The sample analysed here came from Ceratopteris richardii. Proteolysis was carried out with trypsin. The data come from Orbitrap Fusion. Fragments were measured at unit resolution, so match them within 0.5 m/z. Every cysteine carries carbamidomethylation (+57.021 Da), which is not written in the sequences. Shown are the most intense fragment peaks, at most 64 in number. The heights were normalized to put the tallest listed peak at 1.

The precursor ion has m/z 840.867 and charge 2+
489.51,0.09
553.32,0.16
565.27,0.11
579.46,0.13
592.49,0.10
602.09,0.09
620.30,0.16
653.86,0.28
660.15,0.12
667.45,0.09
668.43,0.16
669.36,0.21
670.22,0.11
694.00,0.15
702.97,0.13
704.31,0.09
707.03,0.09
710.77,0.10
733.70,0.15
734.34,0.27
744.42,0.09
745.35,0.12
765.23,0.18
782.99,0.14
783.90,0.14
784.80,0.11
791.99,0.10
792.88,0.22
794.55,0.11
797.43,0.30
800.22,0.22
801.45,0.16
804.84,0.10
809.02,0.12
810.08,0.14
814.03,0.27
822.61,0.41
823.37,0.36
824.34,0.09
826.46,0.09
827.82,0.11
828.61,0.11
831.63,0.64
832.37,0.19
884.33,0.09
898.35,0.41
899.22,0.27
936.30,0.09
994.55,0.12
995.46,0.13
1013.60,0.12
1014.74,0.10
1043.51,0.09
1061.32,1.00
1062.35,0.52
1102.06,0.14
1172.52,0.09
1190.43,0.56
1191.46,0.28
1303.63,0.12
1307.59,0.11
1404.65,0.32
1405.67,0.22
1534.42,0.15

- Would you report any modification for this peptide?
  No reportable modification.

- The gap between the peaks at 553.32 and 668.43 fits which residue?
  Gap: 115.11 | Match: aspartate (D) | Residue mass: 115.03

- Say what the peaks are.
  y4 (553.32); b5 (620.30); y5 (668.43); y11^2 (702.97); y6 (797.43); p-18^2 (831.63); b7 (884.33); y7 (898.35); y7 isotope (899.22); b8-18 (995.46); b8 (1013.60); y8 (1061.32); y8 isotope (1062.35); y9-18 (1172.52); y9 (1190.43); y9 isotope (1191.46); y10 (1303.63); y11 (1404.65); y11 isotope (1405.67)

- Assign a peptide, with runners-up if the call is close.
  FETLEYTEDDYQK
Estimated confidence: near certain

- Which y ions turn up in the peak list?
  y4, y5, y6, y7, y8, y9, y10 and y11.

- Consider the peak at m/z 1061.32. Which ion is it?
  m/z 1061.32 is assigned as y8, that is, the last 8 residues (YTEDDYQK), charge 1+.

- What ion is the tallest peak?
  m/z 1061.32 is assigned as y8, that is, the last 8 residues (YTEDDYQK), charge 1+.

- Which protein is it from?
  4-hydroxy-3-methylbut-2-en-1-yl diphosphate synthase (ferredoxin), chloroplastic (KP509_17G077300, A0A8T2SWD7), residues 201 to 213.